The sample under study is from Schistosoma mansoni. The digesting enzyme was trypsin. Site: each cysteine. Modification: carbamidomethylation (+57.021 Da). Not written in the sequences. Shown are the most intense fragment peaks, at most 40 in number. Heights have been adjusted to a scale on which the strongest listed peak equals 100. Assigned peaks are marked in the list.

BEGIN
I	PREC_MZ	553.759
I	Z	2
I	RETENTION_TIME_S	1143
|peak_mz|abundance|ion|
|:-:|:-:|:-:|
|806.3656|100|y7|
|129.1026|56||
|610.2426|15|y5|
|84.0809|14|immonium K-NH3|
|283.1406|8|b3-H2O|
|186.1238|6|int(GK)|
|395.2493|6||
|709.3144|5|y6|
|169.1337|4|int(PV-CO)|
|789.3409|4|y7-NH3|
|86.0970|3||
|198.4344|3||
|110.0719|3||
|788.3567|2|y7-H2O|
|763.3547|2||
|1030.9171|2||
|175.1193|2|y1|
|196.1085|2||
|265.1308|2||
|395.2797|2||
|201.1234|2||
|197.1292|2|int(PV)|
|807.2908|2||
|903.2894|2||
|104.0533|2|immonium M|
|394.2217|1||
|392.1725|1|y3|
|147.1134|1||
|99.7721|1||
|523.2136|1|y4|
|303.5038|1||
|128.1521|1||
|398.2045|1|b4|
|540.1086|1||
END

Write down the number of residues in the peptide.
10 amino acid residues.

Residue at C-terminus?
Arginine [R].

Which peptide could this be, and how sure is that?
DGKPVSMGCR - 99%

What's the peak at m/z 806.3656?
The signal at m/z 806.3656 corresponds to y7, namely the last 7 residues (PVSMGCR), charge 1+.

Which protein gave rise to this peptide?
Kettin/titin-related protein (A0A5K4F288), residues 596 to 605; it is shared, with other genes numbering 1.